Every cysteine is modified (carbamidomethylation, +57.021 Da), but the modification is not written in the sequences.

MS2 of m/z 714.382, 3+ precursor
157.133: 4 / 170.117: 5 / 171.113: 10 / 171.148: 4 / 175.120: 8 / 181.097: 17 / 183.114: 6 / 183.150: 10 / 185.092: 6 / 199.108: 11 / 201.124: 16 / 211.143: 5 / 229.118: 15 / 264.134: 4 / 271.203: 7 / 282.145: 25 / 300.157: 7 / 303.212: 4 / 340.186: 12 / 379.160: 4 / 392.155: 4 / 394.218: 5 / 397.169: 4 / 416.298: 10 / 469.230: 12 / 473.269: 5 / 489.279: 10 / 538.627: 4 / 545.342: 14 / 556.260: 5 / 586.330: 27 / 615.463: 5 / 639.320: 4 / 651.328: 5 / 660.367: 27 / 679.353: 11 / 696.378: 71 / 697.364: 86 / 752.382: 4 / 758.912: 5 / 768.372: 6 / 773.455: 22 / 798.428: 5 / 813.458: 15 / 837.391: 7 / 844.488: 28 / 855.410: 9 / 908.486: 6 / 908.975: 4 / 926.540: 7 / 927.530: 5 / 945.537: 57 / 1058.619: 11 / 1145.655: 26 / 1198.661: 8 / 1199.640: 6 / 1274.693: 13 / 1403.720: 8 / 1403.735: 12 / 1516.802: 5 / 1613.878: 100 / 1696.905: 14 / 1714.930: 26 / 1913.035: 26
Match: IDPTTPLEESITALDEIRK [99%]
Mods: none
Elemental formula: C93H157N23O34
Share of listed intensity explained: 61%
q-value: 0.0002
Neutral mass: 2140.124 Da
Residues whose order the peaks leave open: I1-D2, R18-K19
What each peak is: {"171.113": "int. PT-CO", "181.097": "int. PT-H2O", "183.150": "int. PL-CO", "199.108": "int. PT", "201.124": "a2", "211.143": "int. PL", "229.118": "b2", "282.145": "int. PTT-H2O", "300.157": "int. PTT", "303.212": "y2", "340.186": "int. PLE", "416.298": "y3", "469.230": "int. PLEE", "473.269": "y8++", "545.342": "y4", "556.260": "int. PLEES", "660.367": "y5", "758.912": "y13++", "773.455": "y6", "798.428": "y14-H2O++", "844.488": "y7", "908.486": "y16++", "927.530": "y8-H2O", "945.537": "y8", "1058.619": "y9", "1145.655": "y10", "1274.693": "y11", "1403.735": "y12", "1516.802": "y13", "1613.878": "y14", "1696.905": "y15-H2O", "1714.930": "y15", "1913.035": "y17"}

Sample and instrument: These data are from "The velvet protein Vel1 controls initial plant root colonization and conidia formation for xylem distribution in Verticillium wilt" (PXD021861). Taxon: Verticillium dahliae JR2. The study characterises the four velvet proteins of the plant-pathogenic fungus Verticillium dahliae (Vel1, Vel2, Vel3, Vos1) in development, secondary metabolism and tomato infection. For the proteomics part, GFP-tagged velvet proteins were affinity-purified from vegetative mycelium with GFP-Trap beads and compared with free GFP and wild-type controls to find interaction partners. Experimental condition: strain: JR2; material: mycelium; medium: potato dextrose medium; time: 72 h growth; extract: GFP-Trap affinity pull-down. The digest was prepared with trypsin. Instrument | Q Exactive HF. Peaks come from MaxQuant's processed lists, in which most multiply charged fragments are given as 1+.